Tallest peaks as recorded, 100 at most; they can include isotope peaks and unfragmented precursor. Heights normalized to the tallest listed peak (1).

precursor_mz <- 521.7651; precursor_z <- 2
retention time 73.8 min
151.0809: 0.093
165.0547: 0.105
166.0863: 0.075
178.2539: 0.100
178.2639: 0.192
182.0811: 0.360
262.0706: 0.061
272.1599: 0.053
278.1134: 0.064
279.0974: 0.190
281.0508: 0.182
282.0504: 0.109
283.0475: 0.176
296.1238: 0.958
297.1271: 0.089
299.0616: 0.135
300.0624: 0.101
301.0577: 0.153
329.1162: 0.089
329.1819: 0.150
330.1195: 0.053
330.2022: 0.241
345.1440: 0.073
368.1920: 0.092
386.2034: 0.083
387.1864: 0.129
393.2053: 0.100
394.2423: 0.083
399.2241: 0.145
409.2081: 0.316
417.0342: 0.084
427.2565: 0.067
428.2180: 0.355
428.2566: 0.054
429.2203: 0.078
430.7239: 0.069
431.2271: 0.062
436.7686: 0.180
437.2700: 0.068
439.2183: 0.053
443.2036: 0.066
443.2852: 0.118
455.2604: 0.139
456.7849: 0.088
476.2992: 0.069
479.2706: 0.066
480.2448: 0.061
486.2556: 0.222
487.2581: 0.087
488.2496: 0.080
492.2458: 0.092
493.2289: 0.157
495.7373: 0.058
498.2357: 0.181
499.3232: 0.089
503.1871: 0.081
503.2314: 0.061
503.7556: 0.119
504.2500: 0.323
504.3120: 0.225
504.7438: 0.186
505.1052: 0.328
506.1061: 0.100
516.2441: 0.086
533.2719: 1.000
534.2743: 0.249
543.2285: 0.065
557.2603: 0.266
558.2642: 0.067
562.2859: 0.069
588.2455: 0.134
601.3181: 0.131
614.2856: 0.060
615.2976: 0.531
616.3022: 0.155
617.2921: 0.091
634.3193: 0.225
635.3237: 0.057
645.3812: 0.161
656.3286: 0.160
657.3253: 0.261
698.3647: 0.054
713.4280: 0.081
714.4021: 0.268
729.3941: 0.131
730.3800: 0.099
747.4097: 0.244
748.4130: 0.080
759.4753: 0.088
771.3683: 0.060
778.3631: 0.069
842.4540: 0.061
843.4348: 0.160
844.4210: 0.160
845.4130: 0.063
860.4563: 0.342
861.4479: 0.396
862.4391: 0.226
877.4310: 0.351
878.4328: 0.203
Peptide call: GLTNFTLNY [confident]
Modifications: none | Formula: C48H71N11O15 | Theoretical neutral mass: 1041.5131 Da | Error: +2.4 ppm | Bonds covered: 6 of 8 | Species: Homo sapiens | Order taken from the database: G1-T3
Peak labels:
533.2719 b5
296.1238 y2
861.4479 b8
182.0811 y1
409.2081 y3
657.3253 y5
534.2743 b5 M+1
747.4097 b7
634.3193 b6
279.0974 y2-NH3
843.4348 b8-H2O
844.4210 b8-NH3
493.2289 y4-NH3
329.1819 internal LTN
729.3941 b7-H2O
730.3800 b7-NH3
492.2458 y4-H2O
368.1920 b4-H2O
617.2921 b6-NH3
297.1271 y2 M+1
516.2441 b5-NH3
386.2034 b4
748.4130 b7 M+1
278.1134 y2-H2O
771.3683 y6
635.3237 b6 M+1
272.1599 b3
Likely interfering peptide: SEAVVEYVF/2 at m/z 521.76, with y1 166.0863, b4 387.1864, y3 428.2180, b5 486.2556, y4 557.2603, b6 615.2976, y5 656.3286, b7 778.3631, b8 877.4310

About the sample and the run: Source species: Homo sapiens. Sample conditions: material: brain tumor tissue; clinical group: medulloblastoma; extract: HLA class I immunoprecipitation (W6/32). Digestion: none; peptides measured without protease treatment. Acquisition: CID on Orbitrap Fusion Lumos.